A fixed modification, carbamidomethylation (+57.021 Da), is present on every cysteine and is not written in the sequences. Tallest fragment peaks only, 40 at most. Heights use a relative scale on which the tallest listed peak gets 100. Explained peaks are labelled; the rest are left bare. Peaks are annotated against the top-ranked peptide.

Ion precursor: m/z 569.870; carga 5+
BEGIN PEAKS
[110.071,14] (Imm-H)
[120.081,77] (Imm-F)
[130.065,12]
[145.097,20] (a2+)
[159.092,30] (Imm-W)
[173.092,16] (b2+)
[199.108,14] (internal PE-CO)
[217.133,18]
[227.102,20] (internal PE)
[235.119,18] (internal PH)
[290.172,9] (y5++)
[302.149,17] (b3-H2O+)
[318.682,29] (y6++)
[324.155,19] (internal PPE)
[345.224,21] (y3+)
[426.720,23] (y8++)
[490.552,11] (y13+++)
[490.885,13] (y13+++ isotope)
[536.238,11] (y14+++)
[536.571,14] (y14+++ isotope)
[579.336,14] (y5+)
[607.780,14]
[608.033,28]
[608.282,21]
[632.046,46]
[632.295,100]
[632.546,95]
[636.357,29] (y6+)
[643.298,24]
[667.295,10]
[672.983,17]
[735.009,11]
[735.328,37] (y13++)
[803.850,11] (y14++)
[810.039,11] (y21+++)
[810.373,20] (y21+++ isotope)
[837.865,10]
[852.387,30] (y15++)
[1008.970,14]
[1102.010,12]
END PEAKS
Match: ATFPPEWAQLPHHDSYDSEGPHGLR isolated at M+1, probability 85%
PTMs: none
Chemical formula: C128H178N36O39
Monoisotopic mass: 2843.3052 Da
Matched intensity: 55%
From protein: Gamma-glutamylaminecyclotransferase (GGACT, Q9BVM4)
Location: 122-146
Organism: Homo sapiens
Observed mass: 2844.314 Da (M+1 peak)

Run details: Species: Homo sapiens. enzyme=trypsin. The experiment used HCD for fragmentation.